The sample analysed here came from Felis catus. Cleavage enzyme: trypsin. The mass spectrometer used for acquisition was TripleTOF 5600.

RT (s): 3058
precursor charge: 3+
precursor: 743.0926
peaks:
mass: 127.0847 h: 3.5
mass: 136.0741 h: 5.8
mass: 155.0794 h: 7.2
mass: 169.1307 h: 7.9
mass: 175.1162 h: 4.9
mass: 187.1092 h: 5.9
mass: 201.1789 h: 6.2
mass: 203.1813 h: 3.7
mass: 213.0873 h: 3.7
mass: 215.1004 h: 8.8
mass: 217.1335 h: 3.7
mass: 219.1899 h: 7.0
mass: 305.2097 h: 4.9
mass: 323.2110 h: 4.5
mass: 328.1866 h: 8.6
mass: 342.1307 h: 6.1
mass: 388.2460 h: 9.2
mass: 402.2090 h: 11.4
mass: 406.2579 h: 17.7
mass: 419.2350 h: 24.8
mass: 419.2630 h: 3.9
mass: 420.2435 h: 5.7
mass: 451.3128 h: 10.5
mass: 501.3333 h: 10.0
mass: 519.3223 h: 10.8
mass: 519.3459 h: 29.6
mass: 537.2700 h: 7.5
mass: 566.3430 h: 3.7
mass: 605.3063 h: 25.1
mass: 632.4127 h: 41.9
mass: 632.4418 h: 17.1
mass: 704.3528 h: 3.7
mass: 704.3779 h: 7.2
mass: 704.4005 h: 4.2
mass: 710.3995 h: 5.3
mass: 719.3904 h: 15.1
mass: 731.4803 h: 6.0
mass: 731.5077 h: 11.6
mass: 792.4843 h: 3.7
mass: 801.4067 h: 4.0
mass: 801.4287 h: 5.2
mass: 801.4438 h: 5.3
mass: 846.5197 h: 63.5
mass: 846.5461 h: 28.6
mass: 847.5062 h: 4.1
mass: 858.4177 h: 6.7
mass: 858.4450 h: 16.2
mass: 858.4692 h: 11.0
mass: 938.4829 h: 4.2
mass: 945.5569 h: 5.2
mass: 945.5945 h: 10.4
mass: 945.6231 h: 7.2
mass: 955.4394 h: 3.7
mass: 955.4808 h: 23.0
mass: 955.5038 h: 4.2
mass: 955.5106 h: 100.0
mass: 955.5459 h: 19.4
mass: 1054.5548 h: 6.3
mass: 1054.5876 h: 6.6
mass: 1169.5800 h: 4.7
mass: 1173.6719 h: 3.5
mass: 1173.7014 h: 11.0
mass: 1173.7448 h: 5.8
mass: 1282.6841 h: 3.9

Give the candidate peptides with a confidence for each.
(+304.21)-TIIVDVLDVPGPVGEPFR
Probability: 0.99
Runners-up: -

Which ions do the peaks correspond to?
y1 = 175.1162 | internal IVD = 328.1866 | y3-NH3 = 402.2090 | b1 = 406.2579 | y3 = 419.2350 | b2-H2O = 501.3333 | b2 = 519.3459 | internal PGPVGE = 537.2700 | y5 = 605.3063 | y6 = 704.3779 | b4 = 731.5077 | y7 = 801.4287 | b5 = 846.5197 | y8 = 858.4450 | y9-NH3 = 938.4829 | b6 = 945.5945 | y9 = 955.5038 | y10 = 1054.5548 | y11 = 1169.5800 | b8 = 1173.7014 | y12 = 1282.6841

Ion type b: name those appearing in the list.
b1, b2, b4, b5, b6 and b8.

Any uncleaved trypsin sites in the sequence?
None.